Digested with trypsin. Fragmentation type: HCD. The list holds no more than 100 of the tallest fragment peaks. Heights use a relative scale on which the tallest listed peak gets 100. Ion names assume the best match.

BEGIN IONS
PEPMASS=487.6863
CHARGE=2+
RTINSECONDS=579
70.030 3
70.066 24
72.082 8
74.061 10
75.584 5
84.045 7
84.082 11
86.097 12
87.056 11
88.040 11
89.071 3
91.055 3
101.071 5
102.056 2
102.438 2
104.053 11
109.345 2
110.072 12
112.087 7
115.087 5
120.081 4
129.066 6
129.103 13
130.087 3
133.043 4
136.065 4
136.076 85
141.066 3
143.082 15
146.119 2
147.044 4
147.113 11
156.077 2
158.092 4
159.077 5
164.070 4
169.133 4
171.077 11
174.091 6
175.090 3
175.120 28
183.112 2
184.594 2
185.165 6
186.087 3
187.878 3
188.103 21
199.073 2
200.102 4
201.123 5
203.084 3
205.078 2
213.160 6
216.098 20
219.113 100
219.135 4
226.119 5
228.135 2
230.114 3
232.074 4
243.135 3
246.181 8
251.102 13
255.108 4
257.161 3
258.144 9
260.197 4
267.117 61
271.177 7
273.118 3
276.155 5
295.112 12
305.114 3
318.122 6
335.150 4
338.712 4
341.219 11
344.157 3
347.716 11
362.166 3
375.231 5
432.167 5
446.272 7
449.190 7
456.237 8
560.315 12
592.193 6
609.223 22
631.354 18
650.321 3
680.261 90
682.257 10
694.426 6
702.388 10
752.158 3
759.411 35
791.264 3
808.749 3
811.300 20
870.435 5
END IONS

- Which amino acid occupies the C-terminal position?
  It is arginine (R).

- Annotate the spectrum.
  680.261	y5
136.076	imm(Y)
267.117	a2
175.120	y1
609.223	y4
811.300	y6
295.112	b2
87.056	imm(N)
104.053	imm(M)
449.190	y3
112.087	imm(R-NH3)
318.122	y2-NH3
592.193	y4-NH3
432.167	y3-NH3
158.092	y1-NH3
335.150	y2
133.043	imm(C(cam))
305.114	y4++

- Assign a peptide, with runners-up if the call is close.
  #1 YMAC[Carbamidomethyl]NC[Carbamidomethyl]R [firm, 99%]

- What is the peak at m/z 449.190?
  The ion y3 accounts for m/z 449.190: the last 3 residues (NCR), charge 1+.

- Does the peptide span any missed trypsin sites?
  None present.

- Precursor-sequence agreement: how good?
  The expected m/z is 487.6857, making the error +1.2 ppm.

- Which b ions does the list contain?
  b2.